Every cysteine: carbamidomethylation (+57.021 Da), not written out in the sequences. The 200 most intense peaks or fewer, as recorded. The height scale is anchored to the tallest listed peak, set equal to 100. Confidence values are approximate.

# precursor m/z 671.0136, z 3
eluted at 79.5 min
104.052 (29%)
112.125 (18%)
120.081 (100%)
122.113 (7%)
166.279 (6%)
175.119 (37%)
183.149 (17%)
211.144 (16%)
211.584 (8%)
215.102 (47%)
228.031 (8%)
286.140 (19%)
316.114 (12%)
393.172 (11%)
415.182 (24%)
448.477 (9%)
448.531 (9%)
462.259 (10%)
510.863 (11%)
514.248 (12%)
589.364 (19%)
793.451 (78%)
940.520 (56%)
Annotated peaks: 175.119: y1; 589.364: y5; 793.451: y7; 940.520: y8; 215.102: b2; 286.140: b3; 415.182: b4; 514.248: b5; 462.259: y8-NH3²⁺; 183.149: PL-CO internal; 211.144: PL internal; 316.114: DAE internal; 393.172: GFST internal; 104.052: Imm-M; 120.081: Imm-F
Hits:
* VDAEVPLSEMFGFSTILR (strong, 90%)
Monoisotopic mass: 2010.0132 Da
Precursor error: +2.9 ppm
Backbone bonds with an ion: 8 of 17
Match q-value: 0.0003

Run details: Experimental condition: organism: Treponema pedis; material: cell pellet. Digested with trypsin. The experiment used Q Exactive as its mass spectrometer.